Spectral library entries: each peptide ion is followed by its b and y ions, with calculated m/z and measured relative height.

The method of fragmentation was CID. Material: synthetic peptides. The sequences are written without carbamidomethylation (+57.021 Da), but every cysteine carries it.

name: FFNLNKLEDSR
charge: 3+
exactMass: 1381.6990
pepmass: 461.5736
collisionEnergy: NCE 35
mz_array: [175.119, 189.093, 253.614, 262.151, 295.144, 310.156, 374.203, 377.178, 382.708, 409.187, 431.225, 439.250, 487.767, 503.771, 506.221, 522.271, 544.788, 561.285, 604.801, 618.323, 619.305, 636.314, 747.400, 764.409, 877.493]
intensity_array: [4.0, 1.0, 3.0, 26.0, 26.0, 6.0, 15.0, 38.0, 8.0, 7.0, 24.0, 18.0, 21.0, 12.0, 83.0, 21.0, 100.0, 18.0, 2.0, 25.0, 29.0, 7.0, 3.0, 7.0, 3.0]
ann: ["y1", "y3++", "y4++", "y2", "b2", "y5++", "y6++", "y3", "b6++", "b3", "y7++", "b7++", "y8++", "b8++", "y4", "b4", "y9++", "b9++", "b10++", "y10++", "y5", "b5", "y6", "b6", "b7"]

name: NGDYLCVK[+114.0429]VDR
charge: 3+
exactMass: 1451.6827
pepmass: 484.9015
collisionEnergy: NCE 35
mz_array: [172.072, 175.119, 287.099, 290.146, 316.180, 365.714, 389.214, 445.729, 450.162, 502.271, 532.745, 563.246, 582.279, 583.803, 631.352, 639.793, 641.316, 669.827, 723.277, 730.421, 822.345, 890.451]
intensity_array: [10.0, 10.0, 8.0, 18.0, 79.0, 45.0, 55.0, 83.0, 20.0, 53.0, 9.0, 10.0, 2.0, 100.0, 28.0, 5.0, 73.0, 80.0, 7.0, 7.0, 5.0, 3.0]
ann: ["b2", "y1", "b3", "y2", "y4++", "y5++", "y3", "y6++", "b4", "y7++", "b8++", "b5", "b9++", "y8++", "y4", "b10++", "y9++", "y10++", "b6", "y5", "b7", "y6"]

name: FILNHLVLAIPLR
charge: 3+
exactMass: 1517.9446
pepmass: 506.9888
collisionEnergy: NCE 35
mz_array: [193.132, 249.674, 261.160, 285.192, 288.203, 341.734, 369.719, 385.256, 419.253, 447.810, 475.795, 488.287, 498.340, 511.313, 516.340, 567.855, 569.377, 573.361, 625.346, 629.903, 682.461, 686.445, 738.430, 781.529, 837.498, 950.582, 1021.619, 1134.703]
intensity_array: [4.0, 4.0, 10.0, 2.0, 1.0, 13.0, 3.0, 91.0, 17.0, 5.0, 18.0, 2.0, 31.0, 13.0, 2.0, 33.0, 37.0, 4.0, 1.0, 100.0, 29.0, 3.0, 3.0, 3.0, 20.0, 4.0, 15.0, 1.0]
ann: ["y3++", "y4++", "b2", "y5++", "y2", "y6++", "b6++", "y3", "b7++", "y8++", "b8++", "b4", "y4", "b9++", "y9++", "b10++", "y5", "y10++", "b5", "y11++", "y6", "y12++", "b6", "y7", "b7", "b8", "b9", "b10"]